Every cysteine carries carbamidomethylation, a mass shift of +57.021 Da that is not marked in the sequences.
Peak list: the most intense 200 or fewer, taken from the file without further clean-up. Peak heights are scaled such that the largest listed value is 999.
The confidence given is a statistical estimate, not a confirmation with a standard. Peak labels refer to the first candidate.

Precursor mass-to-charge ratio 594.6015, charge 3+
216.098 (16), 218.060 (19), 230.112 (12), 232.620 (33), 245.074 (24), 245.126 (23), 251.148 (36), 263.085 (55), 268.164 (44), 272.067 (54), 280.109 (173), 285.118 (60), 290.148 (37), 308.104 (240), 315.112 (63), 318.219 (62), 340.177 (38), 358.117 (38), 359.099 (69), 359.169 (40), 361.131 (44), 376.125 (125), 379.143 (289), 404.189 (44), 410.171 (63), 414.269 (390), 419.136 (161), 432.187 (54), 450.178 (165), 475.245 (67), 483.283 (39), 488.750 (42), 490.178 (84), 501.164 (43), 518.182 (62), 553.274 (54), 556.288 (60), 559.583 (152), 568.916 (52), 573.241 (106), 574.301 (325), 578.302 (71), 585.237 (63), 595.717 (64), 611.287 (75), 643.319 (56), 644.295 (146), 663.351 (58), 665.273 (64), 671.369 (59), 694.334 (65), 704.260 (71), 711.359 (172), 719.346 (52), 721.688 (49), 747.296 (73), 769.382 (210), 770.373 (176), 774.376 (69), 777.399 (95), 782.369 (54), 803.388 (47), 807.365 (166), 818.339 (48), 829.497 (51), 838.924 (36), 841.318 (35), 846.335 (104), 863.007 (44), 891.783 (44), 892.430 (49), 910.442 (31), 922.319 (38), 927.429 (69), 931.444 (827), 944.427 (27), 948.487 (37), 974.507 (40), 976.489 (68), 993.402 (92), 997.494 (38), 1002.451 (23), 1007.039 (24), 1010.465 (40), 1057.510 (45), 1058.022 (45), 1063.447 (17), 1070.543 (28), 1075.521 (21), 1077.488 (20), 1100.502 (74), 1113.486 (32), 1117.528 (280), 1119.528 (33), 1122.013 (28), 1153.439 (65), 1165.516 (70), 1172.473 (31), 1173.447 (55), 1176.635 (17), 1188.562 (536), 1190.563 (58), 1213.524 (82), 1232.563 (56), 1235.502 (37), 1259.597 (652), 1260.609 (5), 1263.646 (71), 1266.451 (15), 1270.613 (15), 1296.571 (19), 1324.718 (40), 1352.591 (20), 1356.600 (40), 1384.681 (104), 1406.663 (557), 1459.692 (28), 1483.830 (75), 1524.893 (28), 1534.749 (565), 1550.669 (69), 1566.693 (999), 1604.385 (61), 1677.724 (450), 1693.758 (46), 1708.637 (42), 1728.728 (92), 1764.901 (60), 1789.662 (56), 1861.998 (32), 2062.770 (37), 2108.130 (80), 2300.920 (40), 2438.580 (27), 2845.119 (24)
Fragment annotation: {"414.269": "y4", "574.301": "y5 +C", "711.359": "y6 +H", "931.444": "y8 +YG", "1117.528": "y9 +W", "1188.562": "y10 +A", "1259.597": "y11 +A", "1406.663": "y12 +F", "1566.693": "y13 +C", "216.098": "b2 +SQ", "376.125": "b3 +C", "665.273": "b6 +FAA", "818.339": "b14(2+)", "694.334": "y6-NH3", "1100.502": "y9-NH3", "1677.724": "y14-NH3", "358.117": "b3-H2O", "359.099": "b3-NH3", "268.164": "internal PGL", "280.109": "internal CF-CO", "290.148": "internal FAA", "308.104": "internal CF", "315.112": "internal CPG", "379.143": "internal CFA", "450.178": "internal CFAA", "518.182": "internal YGHC", "1260.609": "y11+i"}
Putative IDs:
  SQCFAAWYGHCPGLK | high
Molecular formula: C80H112N22O21S2
Error: +0.7 ppm
Bond coverage: 10 of 14
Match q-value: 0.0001
From protein: Pyruvate dehydrogenase E1 component subunit beta, mitochondrial (Pdhb, Q9D051)
Location: 159-173
Neutral mass: 1780.783 Da
Termini: one end was not made by the enzyme

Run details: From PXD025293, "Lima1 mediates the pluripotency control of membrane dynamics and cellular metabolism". Species: Mus musculus. Proximity-biotinylated lysates (1 mg) digested with LysC/trypsin; biotinylated peptides enriched with anti-biotin antibody beads; C18 Stage tips; nanoElute C18 90 min gradient; timsTOF Pro positive mode PASEF. Sample details: treatment: proximity-dependent biotinylation of Lima1 interactors; extract: anti-biotin antibody enrichment of biotinylated peptides. The digestion used trypsin. Tandem mass spectra were obtained on timsTOF Pro. Fragments with a clear isotope pattern were recalculated as singly charged ions.